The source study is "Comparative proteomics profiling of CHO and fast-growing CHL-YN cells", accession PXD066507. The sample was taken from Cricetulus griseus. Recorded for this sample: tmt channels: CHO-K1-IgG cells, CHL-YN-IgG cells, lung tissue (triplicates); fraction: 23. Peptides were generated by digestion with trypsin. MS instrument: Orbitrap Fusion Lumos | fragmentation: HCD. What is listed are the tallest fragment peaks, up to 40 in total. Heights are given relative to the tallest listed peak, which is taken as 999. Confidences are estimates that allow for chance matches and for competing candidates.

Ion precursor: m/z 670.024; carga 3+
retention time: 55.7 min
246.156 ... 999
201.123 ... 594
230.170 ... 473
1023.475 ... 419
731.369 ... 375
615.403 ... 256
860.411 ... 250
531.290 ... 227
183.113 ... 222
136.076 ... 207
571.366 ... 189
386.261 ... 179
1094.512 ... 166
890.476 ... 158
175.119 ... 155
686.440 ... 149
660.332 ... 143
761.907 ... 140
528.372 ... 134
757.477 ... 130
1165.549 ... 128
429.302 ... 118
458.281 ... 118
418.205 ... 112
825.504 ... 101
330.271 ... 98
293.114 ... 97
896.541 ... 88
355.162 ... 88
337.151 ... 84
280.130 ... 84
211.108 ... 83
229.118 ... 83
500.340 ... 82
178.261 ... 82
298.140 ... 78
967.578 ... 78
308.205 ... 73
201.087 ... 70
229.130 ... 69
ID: EVSGIK(+229.16)AAYEAELGDAR, probability 0.99
Mods: a TMT 6/10/11-plex tag on K6 | Elemental formula: C84[13C]4H143N22[15N]O30 | Calculated monoisotopic mass: 2007.0476 Da | Backbone bonds with an ion: 12 of 16 | Measured neutral mass: 2007.050 Da | Order taken from the database: E1-V2, S3-I5, G14-D15
Fragment annotation: 175.119 y1 +R, 246.156 y2 +A, 418.205 y4 +GD, 531.290 y5 +L, 660.332 y6 +E, 731.369 y7 +A, 860.411 y8 +E, 1023.475 y9 +Y, 1094.512 y10 +A, 1165.549 y11 +A, 761.907 y12 2+ +K(+229.16), 890.476 y15 2+ +SGI, 229.118 b2 +EV, 229.130 y2-NH3, 211.108 b2-H2O, 298.140 b3-H2O, 355.162 b4-H2O, 825.504 b6-H2O, 896.541 b7-H2O, 967.578 b8-H2O, 201.123 a2, 201.087 EA internal, 293.114 YE internal, 429.302 K(+229.16)A internal, 500.340 K(+229.16)AA internal, 528.372 GIK(+229.16) internal, 615.403 SGIK(+229.16) internal, 136.076 Y immonium, 230.170 tag ion